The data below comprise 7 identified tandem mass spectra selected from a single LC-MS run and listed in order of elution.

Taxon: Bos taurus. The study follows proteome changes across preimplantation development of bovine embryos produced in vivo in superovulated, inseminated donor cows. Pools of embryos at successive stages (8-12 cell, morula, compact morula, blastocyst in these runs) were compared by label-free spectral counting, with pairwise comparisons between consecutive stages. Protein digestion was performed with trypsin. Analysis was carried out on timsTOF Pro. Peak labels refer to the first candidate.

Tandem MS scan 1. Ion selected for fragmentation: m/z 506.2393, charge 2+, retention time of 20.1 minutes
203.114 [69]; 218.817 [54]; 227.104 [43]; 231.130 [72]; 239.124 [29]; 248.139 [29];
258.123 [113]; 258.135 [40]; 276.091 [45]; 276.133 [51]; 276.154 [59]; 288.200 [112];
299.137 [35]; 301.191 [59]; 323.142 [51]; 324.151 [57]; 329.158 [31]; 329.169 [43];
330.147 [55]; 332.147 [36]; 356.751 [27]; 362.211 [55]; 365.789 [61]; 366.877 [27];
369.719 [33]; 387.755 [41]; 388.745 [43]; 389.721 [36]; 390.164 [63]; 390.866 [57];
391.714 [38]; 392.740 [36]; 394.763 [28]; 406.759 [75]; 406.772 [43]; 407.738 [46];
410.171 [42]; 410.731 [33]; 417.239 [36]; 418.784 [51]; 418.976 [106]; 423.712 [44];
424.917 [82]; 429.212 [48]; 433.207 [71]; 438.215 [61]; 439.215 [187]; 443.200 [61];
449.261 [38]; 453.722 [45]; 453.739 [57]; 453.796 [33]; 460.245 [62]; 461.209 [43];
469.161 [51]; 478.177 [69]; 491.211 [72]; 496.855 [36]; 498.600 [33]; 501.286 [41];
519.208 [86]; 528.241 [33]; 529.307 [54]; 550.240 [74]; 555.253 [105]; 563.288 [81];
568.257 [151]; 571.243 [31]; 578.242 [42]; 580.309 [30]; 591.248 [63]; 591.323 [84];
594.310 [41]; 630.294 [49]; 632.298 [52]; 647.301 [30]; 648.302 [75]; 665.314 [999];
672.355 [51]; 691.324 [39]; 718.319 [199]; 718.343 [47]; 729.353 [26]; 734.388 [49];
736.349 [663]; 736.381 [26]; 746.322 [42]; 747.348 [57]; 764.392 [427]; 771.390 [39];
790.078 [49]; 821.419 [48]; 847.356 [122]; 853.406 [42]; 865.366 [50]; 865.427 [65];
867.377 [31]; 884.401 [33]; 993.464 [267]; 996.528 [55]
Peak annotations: 665.314 y5 | 736.349 y6 | 718.319 b6-H2O | 439.215 y3 | 568.257 y4 | 847.356 b7-H2O | 258.123 b2-H2O | 555.253 b5-H2O | 519.208 int PEYE | 433.207 y7-H2O^2 | 390.164 int PEY | 276.154 y2 | 324.151 y5-H2O^2 | 330.147 b3-NH3 | 276.133 b2 | 865.366 b7 | 718.343 y6-H2O | 329.158 b3-H2O | 647.301 y5-H2O | 248.139 a2
Proposed peptide: QFAPEYEK (prob. 99%)
Mods: none | Formula: C47H66N10O15 | Calculated monoisotopic mass: 1010.4709 Da | Precursor mass error: -6.8 ppm | Protein match: Protein disulfide-isomerase A4 (PDIA4, Q29RV1)

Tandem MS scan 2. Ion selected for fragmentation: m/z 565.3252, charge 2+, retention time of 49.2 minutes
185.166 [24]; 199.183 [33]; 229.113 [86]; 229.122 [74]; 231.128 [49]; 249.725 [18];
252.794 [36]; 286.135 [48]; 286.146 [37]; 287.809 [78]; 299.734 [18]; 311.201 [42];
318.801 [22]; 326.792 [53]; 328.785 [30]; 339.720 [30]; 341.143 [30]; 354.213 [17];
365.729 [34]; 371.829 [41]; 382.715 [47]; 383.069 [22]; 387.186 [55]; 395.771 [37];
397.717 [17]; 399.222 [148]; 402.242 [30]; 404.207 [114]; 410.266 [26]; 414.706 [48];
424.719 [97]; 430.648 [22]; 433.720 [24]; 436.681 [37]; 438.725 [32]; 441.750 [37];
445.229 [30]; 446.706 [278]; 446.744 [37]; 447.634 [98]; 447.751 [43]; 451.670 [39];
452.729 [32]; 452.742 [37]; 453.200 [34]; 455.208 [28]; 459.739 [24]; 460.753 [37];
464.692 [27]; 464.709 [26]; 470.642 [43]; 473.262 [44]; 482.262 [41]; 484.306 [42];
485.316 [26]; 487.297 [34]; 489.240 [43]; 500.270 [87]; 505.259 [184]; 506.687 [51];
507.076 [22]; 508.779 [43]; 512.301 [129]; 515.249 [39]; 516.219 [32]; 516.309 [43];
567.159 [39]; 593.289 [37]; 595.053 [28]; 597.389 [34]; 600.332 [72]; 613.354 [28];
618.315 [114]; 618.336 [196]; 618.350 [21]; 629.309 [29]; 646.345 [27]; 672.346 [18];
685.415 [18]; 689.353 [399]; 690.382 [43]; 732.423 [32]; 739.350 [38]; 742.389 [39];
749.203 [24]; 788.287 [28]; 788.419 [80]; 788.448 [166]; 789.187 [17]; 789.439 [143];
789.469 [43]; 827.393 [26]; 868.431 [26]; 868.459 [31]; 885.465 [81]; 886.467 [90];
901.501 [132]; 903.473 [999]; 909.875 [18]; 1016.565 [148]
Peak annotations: 903.473 y8 | 505.259 y4 | 788.448 y7 | 399.222 b4 | 1016.565 y9 | 512.301 b5 | 404.207 y3 | 886.467 y8-NH3 | 500.270 y9-NH3^2 | 885.465 y8-H2O | 600.332 y5-H2O | 387.186 y3-NH3 | 508.779 y9^2 | 199.183 a2 | 618.350 y5
Proposed peptide: LIDGILTEQK (prob. 99%)
Mods: none | Formula: C50H88N12O17 | Calculated monoisotopic mass: 1128.6390 Da | Precursor mass error: -2.8 ppm | Protein match: Estradiol 17-beta-dehydrogenase 11 (HSD17B11, Q2KIS5)

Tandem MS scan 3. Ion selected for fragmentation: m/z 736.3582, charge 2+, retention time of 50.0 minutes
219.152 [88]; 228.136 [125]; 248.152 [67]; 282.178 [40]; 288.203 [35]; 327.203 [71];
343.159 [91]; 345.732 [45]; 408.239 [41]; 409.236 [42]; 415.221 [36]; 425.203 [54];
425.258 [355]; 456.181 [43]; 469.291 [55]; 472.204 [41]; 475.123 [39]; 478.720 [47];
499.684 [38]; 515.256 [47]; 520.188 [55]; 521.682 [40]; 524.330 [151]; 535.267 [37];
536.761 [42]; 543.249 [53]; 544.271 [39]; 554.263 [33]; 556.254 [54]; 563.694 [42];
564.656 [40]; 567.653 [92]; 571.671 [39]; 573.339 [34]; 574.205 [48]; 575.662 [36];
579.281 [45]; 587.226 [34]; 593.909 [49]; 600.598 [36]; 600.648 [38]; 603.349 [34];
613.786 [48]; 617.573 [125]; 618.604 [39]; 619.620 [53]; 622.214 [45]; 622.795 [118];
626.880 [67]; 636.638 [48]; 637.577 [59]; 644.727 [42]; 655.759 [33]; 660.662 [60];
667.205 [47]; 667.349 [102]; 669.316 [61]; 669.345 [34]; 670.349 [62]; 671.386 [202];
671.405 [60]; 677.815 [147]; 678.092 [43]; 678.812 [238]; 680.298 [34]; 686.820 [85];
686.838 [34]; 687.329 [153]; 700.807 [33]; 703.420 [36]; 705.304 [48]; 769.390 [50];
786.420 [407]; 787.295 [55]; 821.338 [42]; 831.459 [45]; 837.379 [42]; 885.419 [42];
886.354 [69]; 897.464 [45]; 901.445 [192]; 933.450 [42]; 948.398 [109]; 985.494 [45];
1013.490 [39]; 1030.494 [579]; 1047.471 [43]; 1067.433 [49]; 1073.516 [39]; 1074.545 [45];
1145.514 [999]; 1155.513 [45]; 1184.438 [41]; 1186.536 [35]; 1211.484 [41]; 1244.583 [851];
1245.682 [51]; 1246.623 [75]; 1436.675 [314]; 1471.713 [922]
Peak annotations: 1145.514 y9 | 1471.713 precursor | 1244.583 y10 | 1030.494 y8 | 786.420 y6 | 425.258 y3 | 901.445 y7 | 524.330 y4 | 677.815 y11-H2O^2 | 228.136 b2 | 622.795 y10^2 | 948.398 b8 | 343.159 int QVD | 686.820 y11^2 | 327.203 b3 | 671.405 y5 | 425.203 b4-NH3 | 769.390 y6-NH3 | 613.786 y10-H2O^2 | 1047.471 b9 | 408.239 y3-NH3 | 472.204 int QVDE | 288.203 y2
Proposed peptide: VQVDEDDFVHIR (prob. 99%)
Mods: none | Formula: C64H98N18O22 | Calculated monoisotopic mass: 1470.7103 Da | Precursor mass error: -5.7 ppm

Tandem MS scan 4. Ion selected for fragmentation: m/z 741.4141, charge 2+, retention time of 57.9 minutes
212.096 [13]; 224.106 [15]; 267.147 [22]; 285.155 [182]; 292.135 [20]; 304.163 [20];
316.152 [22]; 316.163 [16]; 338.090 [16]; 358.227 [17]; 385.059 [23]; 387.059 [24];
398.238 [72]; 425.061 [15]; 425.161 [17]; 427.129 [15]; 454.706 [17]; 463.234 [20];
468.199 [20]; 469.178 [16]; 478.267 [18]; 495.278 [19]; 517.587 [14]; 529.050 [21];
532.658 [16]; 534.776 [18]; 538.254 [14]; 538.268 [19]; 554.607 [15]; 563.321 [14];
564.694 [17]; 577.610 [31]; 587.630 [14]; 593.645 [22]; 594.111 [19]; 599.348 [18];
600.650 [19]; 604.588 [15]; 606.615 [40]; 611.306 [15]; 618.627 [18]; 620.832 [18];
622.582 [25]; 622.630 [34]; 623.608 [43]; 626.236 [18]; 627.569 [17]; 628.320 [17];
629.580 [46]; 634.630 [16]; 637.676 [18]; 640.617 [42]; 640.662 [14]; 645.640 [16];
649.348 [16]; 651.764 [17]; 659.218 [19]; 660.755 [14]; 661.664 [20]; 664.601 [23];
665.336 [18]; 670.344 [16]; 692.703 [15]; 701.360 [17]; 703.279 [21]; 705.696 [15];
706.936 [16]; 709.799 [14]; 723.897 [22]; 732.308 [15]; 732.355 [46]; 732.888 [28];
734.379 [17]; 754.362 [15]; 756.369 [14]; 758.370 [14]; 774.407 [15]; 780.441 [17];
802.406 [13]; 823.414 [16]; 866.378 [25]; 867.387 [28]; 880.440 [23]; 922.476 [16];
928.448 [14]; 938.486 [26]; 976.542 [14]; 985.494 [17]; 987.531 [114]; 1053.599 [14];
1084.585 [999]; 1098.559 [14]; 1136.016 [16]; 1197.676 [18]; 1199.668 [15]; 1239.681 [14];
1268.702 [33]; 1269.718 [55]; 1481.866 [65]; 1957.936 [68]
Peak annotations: 1084.585 y10 | 285.155 b3 | 987.531 y9 | 398.238 b4 | 1268.702 y12 | 267.147 b3-H2O | 478.267 b5-NH3 | 1197.676 y11
Proposed peptide: NVALPPETEVTLAK (prob. 90%)
Mods: none | Formula: C66H112N16O22 | Calculated monoisotopic mass: 1480.8137 Da | Precursor mass error: -0.0 ppm | Protein match: Microtubule-associated protein 4 (MAP4, P36225)

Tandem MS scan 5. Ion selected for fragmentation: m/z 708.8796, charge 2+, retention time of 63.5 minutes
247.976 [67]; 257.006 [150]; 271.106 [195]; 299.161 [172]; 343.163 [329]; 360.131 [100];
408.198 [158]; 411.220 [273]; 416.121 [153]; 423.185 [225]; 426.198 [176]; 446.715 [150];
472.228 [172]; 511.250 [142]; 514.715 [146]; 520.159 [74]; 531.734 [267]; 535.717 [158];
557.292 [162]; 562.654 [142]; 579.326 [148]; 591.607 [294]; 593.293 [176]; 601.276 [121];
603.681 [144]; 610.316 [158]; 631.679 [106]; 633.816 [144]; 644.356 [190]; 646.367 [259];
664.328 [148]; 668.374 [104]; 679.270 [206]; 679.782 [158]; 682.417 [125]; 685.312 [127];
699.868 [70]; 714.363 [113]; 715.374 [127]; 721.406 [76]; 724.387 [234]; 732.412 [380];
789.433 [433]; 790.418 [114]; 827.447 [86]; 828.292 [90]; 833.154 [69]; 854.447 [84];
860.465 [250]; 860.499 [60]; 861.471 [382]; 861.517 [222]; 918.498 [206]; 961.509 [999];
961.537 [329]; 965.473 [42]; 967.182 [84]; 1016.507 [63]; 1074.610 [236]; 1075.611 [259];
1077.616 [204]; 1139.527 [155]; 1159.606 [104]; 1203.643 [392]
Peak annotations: 961.509 y9 | 789.433 y7 | 1203.643 y11 | 732.412 y6 | 343.163 b3 | 1075.611 y10 M+1 | 860.465 y8 | 1074.610 y10 | 557.292 b5 | 610.316 b6-H2O | 715.374 y6-NH3 | 699.868 precursor-H2O^2
Proposed peptide: VNELTAGLEETLK (prob. 99%)
Mods: none | Formula: C61H105N15O23 | Calculated monoisotopic mass: 1415.7508 Da | Precursor mass error: -4.3 ppm | Protein match: GRIP and coiled-coil domain containing 2 (GCC2, E1BB16)

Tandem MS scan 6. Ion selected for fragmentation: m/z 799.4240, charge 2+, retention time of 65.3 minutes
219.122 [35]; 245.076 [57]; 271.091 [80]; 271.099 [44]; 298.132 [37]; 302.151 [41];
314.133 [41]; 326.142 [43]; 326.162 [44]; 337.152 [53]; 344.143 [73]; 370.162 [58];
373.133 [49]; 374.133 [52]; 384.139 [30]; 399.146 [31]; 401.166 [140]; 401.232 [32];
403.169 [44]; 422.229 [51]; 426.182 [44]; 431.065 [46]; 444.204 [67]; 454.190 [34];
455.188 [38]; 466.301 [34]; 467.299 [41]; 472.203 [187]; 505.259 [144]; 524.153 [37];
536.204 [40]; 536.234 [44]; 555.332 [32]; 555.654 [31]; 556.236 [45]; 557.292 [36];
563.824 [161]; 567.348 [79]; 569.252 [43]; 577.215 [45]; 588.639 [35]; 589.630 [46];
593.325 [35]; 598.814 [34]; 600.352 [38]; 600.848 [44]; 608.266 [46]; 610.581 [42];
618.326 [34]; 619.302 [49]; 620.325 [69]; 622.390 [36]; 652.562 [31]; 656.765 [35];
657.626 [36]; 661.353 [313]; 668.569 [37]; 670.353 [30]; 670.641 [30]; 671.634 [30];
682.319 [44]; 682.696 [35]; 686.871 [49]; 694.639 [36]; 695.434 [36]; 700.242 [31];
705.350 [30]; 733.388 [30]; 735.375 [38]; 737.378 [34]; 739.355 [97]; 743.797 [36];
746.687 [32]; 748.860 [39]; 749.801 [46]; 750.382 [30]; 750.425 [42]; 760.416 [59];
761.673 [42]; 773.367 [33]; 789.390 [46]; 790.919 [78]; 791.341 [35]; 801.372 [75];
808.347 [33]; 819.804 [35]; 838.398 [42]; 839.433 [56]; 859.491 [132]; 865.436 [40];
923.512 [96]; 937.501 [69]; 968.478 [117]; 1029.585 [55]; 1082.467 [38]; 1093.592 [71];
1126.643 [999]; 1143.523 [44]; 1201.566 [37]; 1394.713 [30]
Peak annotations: 1126.643 y12 | 661.353 y7 | 472.203 b5 | 563.824 y12^2 | 505.259 y5 | 401.166 b4 | 859.491 y9 | 739.355 b8 | 790.919 precursor-NH3^2 | 344.143 b3 | 1093.592 b12 | 937.501 b10 | 444.204 a5 | 760.416 y8 | 245.076 b2 | 1029.585 y11 | 608.266 b7-H2O | 569.252 b6 | 454.190 b5-H2O | 466.301 int PGIVV | 733.388 y16-NH3^2 | 1394.713 b15
Proposed peptide: DEVGAPGIVVGVSVDGK (prob. 99%)
Mods: none | Formula: C69H116N18O25 | Calculated monoisotopic mass: 1596.8359 Da | Precursor mass error: -1.5 ppm | Protein match: Serine beta-lactamase-like protein LACTB, mitochondrial (LACTB, P83095)

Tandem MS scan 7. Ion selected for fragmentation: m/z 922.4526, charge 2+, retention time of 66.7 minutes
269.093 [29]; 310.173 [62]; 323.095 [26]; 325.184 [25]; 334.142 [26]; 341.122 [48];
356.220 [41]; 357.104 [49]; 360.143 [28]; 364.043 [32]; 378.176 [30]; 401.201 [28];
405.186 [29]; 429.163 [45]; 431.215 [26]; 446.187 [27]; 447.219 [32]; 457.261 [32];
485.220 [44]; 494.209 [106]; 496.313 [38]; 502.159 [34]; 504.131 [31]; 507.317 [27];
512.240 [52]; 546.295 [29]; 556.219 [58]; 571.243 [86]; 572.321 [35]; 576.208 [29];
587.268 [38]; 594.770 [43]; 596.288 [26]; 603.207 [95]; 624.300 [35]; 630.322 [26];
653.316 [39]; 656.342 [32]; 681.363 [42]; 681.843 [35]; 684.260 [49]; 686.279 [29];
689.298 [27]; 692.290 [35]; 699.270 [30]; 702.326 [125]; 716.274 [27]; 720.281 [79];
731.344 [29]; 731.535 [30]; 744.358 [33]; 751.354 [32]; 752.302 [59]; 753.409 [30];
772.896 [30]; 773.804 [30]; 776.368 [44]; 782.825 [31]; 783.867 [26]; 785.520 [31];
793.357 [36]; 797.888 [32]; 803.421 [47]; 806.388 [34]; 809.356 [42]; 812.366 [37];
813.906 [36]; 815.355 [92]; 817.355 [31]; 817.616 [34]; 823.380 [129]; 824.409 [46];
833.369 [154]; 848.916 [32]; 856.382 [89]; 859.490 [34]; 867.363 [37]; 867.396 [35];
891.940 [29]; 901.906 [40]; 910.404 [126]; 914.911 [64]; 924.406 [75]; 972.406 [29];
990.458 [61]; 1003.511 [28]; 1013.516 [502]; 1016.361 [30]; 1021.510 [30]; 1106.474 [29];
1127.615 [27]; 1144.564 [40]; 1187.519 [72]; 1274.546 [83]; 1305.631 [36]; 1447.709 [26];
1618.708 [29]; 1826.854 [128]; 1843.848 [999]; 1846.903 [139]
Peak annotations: 823.380 y7 | 910.404 y8 | 1274.546 y11 | 1187.519 y10 | 310.173 y2 | 512.240 y4 | 809.356 y14^2 | 356.220 b3 | 753.409 b7-H2O | 1021.510 b9 | 1003.511 b9-H2O
Proposed peptide: LLELTSNYSPDVSDYK (prob. 90%)
Mods: none | Formula: C82H126N18O30 | Calculated monoisotopic mass: 1842.8887 Da | Precursor mass error: +1.0 ppm | Protein match: Coilin (COIL, F1MEL4)